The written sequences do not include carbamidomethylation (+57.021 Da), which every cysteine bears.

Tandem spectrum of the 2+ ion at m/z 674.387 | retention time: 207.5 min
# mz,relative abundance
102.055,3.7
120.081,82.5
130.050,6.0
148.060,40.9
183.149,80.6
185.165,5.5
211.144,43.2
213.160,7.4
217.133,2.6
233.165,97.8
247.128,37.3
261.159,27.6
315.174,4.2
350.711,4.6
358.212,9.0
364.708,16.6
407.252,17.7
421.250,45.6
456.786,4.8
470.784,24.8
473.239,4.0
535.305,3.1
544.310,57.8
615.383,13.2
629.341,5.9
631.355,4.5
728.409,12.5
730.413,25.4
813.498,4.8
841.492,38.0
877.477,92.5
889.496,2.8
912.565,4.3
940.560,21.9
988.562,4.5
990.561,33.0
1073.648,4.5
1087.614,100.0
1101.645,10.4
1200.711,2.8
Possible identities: {"FLPLFDRVLVE": "high"}
Chemical formula: C66H102N14O16; Calculated mass: 1346.7598 Da; Share of listed intensity explained: 81%; Bond coverage: 9 of 10
Peak identities: y9 (1087.61), a2 (233.17), y7 (877.48), imm(F) (120.08), LP-CO internal (183.15), y9(2+) (544.31), LP internal (211.14), y1 (148.06), y2 (247.13), y8 (990.56), b2 (261.16), y6 (730.41), y5 (615.38), PLFDRV internal (728.41), b9 (1101.65), b3 (358.21), VL internal (213.16), y1-H2O (130.05), PLFDR internal (629.34), VL-CO internal (185.17), a9 (1073.65), b8 (988.56), PLFD internal (473.24), imm(E) (102.06), y9-H2O(2+) (535.31), b7 (889.50), b10 (1200.71)

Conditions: Sampled organism(s): Homo sapiens. The sample: method: Q Exactive, LC-MS/MS. Fragmentation: HCD.